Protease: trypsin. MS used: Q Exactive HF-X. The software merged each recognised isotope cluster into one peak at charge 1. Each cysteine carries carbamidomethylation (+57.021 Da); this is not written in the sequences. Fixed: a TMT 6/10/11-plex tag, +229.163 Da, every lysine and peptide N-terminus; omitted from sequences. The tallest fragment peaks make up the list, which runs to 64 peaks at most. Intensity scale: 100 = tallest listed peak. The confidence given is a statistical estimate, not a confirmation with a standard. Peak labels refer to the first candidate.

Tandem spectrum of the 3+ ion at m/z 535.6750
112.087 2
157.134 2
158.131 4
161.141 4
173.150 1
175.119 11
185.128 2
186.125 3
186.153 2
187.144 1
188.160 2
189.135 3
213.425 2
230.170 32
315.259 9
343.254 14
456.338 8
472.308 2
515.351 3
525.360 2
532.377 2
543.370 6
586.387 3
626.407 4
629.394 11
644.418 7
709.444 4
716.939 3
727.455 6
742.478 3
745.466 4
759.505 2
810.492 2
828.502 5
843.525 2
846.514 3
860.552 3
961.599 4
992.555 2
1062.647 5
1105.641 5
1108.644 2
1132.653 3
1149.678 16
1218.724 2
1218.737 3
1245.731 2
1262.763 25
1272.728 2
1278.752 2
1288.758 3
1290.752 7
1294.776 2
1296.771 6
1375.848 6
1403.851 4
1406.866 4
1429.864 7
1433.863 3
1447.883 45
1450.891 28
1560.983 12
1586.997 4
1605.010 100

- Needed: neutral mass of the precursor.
  The neutral mass is 1604.003 Da, from (m/z − 1.00728) × 3.

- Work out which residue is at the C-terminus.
  Arginine, written R.

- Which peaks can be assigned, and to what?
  {"y1 +R": 175.119, "y2 +K": 532.377, "y4 +LN": 759.505, "y5 +T": 860.552, "y6 +T": 961.599, "y7 +T": 1062.647, "y8 +S": 1149.678, "y9 +I": 1262.763, "b1 +I": 343.254, "b2 +I": 456.338, "b3 +S": 543.370, "b4 +T": 644.418, "b5 +T": 745.466, "b6 +T": 846.514, "y2-NH3": 515.351, "y3-NH3": 629.394, "y4-NH3": 742.478, "y5-NH3": 843.525, "y8-NH3": 1132.653, "y9-NH3": 1245.731, "b3-H2O": 525.360, "b4-H2O": 626.407, "b5-H2O": 727.455, "b6-H2O": 828.502, "a1": 315.259, "precursor": 1605.010, "Imm-R-NH3": 112.087, "intact tag": 230.170}

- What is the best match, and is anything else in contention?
  IISTTTLNKR (99%)

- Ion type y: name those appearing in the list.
  y1, y2, y4, y5, y6, y7, y8 and y9.